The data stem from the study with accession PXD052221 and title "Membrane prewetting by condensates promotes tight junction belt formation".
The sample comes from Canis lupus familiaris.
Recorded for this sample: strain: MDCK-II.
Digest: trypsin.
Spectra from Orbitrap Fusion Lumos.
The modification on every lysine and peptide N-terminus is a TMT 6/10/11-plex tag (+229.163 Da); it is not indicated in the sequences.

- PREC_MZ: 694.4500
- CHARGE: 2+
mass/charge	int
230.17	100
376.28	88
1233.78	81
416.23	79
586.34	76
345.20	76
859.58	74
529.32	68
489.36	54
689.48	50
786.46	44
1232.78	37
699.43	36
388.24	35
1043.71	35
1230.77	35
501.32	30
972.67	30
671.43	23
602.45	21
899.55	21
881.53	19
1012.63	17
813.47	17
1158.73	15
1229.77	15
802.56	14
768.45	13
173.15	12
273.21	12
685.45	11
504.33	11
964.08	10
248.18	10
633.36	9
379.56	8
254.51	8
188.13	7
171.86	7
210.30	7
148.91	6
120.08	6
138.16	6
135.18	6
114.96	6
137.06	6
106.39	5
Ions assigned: y1 (376.28), y2 (489.36), y3 (602.45), y4 (689.48), y5 (802.56), y6 (859.58), y7 (972.67), y8 (1043.71), b1 (345.20), b2 (416.23), b3 (529.32), b4 (586.34), b5 (699.43), b6 (786.46), b7 (899.55), b8 (1012.63), b6-18 (768.45), b7-18 (881.53), a2 (388.24), a3 (501.32), a5 (671.43), parent-18(2+) (685.45), whole tag (230.17)
Best hit: DAIGISLLK
Confidence in the match: almost certain, 99%
Mods: only the fixed ones
Calculated mass: 1386.8852 Da
Backbone bonds with an ion: 8 of 8
Measured neutral mass: 1386.885 Da
Stretches of unproven order: none